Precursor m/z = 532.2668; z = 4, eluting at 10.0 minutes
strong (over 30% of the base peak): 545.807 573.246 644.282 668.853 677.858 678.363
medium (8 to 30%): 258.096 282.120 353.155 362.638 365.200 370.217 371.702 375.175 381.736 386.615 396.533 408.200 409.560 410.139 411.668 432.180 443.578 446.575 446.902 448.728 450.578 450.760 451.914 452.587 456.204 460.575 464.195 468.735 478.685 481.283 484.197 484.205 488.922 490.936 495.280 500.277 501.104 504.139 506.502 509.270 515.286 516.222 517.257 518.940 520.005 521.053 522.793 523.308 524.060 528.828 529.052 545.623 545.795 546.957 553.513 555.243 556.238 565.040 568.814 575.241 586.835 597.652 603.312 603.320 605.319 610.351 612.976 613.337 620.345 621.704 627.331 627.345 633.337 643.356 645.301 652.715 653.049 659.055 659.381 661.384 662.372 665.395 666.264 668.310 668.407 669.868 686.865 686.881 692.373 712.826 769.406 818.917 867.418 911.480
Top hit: AEKPKNAIHTYTQAGSHMAA
How sure: 90%
Precursor mass error: +0.3 ppm
Share of listed intensity explained: 28%
Bonds covered: 7 of 19
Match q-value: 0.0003
From protein: Catalase (Cat, P24270)
Residues: 502-521
Species: Mus musculus
Measured neutral mass: 2125.038 Da
Order taken from the database: A1-H9, S16-A20
Fragment ions: 644.282: y7 | 573.246: y6 | 668.853: b12-H2O++ | 545.807: b10++ | 678.363: b12++ isotope | 677.858: b12++ | 282.120: internal GSH | 627.331: b11++ | 516.222: y5 | 353.155: internal AGSH | 495.280: b9++

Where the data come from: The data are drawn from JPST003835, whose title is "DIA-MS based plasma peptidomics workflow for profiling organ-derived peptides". Material from Mus musculus was analysed. Endogenous peptide extraction from mouse plasma (6 µL equivalent) and organs (400 µg equivalent); timsTOF HT LC-MS with DDA and DIA acquisition; some liver DDA runs compare precursor charge ranges 1-5 and 2-5. The sample: material: liver; extract: endogenous peptide extract. No protease digestion was performed before the peptides were measured. Source instrument: timsTOF HT.